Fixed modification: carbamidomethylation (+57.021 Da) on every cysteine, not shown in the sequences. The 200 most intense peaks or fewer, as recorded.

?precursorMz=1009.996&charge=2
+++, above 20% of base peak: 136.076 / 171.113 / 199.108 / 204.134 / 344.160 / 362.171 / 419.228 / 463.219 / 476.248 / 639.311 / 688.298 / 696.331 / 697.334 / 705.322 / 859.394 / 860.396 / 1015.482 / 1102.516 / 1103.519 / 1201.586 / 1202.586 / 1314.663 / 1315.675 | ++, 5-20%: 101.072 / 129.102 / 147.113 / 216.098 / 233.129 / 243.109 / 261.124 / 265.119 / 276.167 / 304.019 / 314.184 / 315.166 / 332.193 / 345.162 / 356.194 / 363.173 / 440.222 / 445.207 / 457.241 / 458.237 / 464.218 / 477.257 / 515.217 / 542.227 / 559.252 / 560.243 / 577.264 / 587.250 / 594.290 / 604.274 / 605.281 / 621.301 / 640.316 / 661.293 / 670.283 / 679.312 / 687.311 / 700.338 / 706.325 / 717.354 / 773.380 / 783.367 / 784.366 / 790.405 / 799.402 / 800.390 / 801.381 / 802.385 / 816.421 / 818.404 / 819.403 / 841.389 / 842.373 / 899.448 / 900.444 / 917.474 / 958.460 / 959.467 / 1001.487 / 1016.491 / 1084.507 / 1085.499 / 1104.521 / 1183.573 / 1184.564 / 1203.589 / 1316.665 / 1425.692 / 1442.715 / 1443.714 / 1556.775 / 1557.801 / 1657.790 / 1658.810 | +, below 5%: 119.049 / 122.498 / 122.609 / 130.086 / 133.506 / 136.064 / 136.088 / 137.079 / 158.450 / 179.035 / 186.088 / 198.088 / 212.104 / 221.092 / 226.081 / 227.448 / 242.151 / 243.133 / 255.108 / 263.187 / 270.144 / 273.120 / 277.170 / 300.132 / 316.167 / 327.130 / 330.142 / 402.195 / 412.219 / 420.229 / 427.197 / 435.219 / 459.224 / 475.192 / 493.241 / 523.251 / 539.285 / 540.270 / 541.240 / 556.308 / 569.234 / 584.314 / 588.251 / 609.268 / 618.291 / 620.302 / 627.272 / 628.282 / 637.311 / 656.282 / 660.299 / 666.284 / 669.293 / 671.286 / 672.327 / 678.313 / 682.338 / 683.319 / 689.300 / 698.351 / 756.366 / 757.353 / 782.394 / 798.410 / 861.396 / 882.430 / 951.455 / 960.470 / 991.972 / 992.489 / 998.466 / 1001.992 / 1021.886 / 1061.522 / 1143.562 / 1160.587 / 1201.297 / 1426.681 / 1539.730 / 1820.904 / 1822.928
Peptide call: TPYTNQLVSGVYGYGSQGK
Certainty: 0.99
Mods: none
Molecular formula: C90H135N23O30
Calculated monoisotopic mass: 2017.9745 Da
Bonds covered: 17 of 18
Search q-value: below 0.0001
Marked peaks: 147.113 (y(1)); 204.134 (y(2)); 332.193 (y(3)); 419.228 (y(4)); 476.248 (y(5)); 639.311 (y(6)); 696.331 (y(7)); 859.394 (y(8)); 958.460 (y(9)); 1015.482 (y(10)); 1102.516 (y(11)); 1201.586 (y(12)); 1314.663 (y(13)); 1442.715 (y(14)); 1556.775 (y(15)); 199.108 (b(2)); 362.171 (b(3)); 463.219 (b(4)); 577.264 (b(5)); 705.322 (b(6)); 818.404 (b(7)); 917.474 (b(8)); 1061.522 (b(10)); 1160.587 (b(11)); 129.102 (y(1)-18); 130.086 (y(1)-17); 314.184 (y(3)-18); 315.166 (y(3)-17); 402.195 (y(4)-17); 458.237 (y(5)-18); 459.224 (y(5)-17); 621.301 (y(6)-18); 678.313 (y(7)-18); 679.312 (y(7)-17); 841.389 (y(8)-18); 842.373 (y(8)-17); 998.466 (y(10)-17); 1084.507 (y(11)-18); 1085.499 (y(11)-17); 1183.573 (y(12)-18); 1184.564 (y(12)-17); 1425.692 (y(14)-17); 1539.730 (y(15)-17); 344.160 (b(3)-18); 445.207 (b(4)-18); 559.252 (b(5)-18); 687.311 (b(6)-18); 688.298 (b(6)-17); 800.390 (b(7)-18); 801.381 (b(7)-17); 900.444 (b(8)-17); 1143.562 (b(11)-17); 171.113 (a(2)); 790.405 (a(7)); 1001.487 (precursor-17^2); 186.088 (int. QG); 198.088 (int. TN-18); 216.098 (int. TN); 221.092 (int. YG); 233.129 (int. PY-28); 242.151 (int. QL); 243.109 (int. NQ); 255.108 (int. GSQ-18); 261.124 (int. PY); 265.119 (int. YT); 273.120 (int. GSQ); 330.142 (int. GSQG); 356.194 (int. NQL); 457.241 (int. TNQL); 604.274 (int. PYTNQ); 717.354 (int. PYTNQL); 101.072 (Imm-Q); 136.076 (Imm-Y); 137.079 (Imm-Y 13C); 316.167 (y(3)-17 13C); 345.162 (b(3)-18 13C); 363.173 (b(3) 13C); 420.229 (y(4) 13C); 605.281 (int. PYTNQ 13C); 640.316 (y(6) 13C); 689.300 (b(6)-17 13C); 697.334 (y(7) 13C); 706.325 (b(6) 13C); 802.385 (b(7)-17 13C); 819.403 (b(7) 13C); 860.396 (y(8) 13C); 861.396 (y(8) 13C2); 959.467 (y(9) 13C); 960.470 (y(9) 13C2); 1001.992 (precursor-17^2 13C); 1016.491 (y(10) 13C); 1103.519 (y(11) 13C); 1104.521 (y(11) 13C2); 1202.586 (y(12) 13C); 1203.589 (y(12) 13C2); 1315.675 (y(13) 13C); 1443.714 (y(14) 13C)

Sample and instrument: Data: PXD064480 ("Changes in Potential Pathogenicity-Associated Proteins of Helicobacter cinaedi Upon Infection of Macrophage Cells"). Species: Helicobacter cinaedi CCUG 18818 = ATCC BAA-847. Conditions of this sample: strain: ATCC BAA-847. The peptides come from proteins digested with trypsin. The data come from Q Exactive HF.